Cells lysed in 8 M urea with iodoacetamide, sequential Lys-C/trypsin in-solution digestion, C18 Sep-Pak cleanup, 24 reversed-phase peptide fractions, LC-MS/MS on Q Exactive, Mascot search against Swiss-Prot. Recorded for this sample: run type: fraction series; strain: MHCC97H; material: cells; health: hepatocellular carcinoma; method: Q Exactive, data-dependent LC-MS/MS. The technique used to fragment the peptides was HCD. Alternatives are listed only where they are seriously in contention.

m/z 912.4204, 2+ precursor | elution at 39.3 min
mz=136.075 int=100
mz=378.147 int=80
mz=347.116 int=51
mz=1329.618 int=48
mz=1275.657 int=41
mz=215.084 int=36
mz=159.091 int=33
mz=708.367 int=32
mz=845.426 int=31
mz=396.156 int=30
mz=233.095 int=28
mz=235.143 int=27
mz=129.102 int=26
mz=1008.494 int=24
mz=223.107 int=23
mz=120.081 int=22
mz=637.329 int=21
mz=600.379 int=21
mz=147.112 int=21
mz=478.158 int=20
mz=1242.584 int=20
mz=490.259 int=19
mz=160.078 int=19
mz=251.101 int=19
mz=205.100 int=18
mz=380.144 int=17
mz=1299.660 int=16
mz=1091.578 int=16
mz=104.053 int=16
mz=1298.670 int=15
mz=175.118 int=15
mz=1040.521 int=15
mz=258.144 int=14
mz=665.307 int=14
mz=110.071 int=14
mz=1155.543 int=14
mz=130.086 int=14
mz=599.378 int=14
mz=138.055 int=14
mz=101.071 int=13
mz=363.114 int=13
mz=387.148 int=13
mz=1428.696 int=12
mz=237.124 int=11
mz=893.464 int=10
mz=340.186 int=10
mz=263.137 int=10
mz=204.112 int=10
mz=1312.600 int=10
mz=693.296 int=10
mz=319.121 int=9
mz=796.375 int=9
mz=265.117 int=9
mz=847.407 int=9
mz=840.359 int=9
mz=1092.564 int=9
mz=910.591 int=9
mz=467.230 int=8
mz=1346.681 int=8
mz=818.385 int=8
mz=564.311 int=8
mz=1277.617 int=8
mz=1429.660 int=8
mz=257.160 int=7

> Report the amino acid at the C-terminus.
That is lysine (K).

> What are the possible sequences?
MTYVSSFYHAFSGAQK, 0.99

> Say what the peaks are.
Q immonium 101.071, M immonium 104.053, H immonium 110.071, F immonium 120.081, y1-H2O 129.102, y1-NH3 130.086, Y immonium 136.075, y1 147.112, a2 205.100, b2-H2O 215.084, b2 233.095, int(YV-CO) 235.143, int(TY-CO) 237.124, y2-H2O 257.160, y2-NH3 258.144, int(YV) 263.137, int(TY) 265.117, b3-H2O 378.147, b3 396.156, y5 490.259, y6 637.329, y12²⁺ 665.307, y7 708.367, y14²⁺ 796.375, y8 845.426, y9 1008.494, y10 1155.543, y11 1242.584, y12-NH3 1312.600, y12 1329.618, y13 1428.696

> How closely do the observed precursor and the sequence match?
Since the calculated m/z is 912.4247, the error works out to -4.7 ppm.